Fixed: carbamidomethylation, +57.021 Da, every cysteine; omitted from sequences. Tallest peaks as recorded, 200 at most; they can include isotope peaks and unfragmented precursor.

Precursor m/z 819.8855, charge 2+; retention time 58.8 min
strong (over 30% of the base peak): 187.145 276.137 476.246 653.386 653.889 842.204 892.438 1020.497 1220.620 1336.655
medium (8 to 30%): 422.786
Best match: no confident match
Neutral mass: 1637.756 Da

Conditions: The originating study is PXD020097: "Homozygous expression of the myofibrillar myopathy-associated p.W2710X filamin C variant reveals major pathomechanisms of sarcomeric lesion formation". Source organism: Mus musculus. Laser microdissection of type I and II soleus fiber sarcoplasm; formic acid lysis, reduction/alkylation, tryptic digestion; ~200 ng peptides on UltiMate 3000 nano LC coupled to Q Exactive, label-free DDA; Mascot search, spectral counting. Recorded for this sample: material: soleus muscle fiber sarcoplasm, laser-microdissected; extract: tryptic digest. Cleavage enzyme: trypsin. Spectrometer: Q Exactive.